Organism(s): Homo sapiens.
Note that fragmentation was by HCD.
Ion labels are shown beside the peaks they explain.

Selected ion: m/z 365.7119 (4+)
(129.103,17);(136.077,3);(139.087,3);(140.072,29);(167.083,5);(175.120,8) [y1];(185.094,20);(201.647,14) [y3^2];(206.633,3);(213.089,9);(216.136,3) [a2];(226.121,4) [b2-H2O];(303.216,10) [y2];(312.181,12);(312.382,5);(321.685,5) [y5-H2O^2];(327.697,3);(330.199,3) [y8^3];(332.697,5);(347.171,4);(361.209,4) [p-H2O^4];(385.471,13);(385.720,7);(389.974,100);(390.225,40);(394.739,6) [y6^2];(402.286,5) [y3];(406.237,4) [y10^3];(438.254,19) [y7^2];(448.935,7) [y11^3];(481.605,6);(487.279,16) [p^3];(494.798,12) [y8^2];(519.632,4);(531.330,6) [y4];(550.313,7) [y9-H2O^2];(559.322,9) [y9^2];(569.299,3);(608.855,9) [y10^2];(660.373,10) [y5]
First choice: DKVELSKEEVKR (very strong, 99%)
Molecular formula: C62H110N18O22
Monoisotopic mass: 1458.8042 Da
Mass error: +9.8 ppm
Matched intensity: 35%
Backbone bonds with an ion: 11 of 11
From protein: Periodic tryptophan protein 1 homolog (PWP1, Q13610)
Precursor neutral mass: 1458.818 Da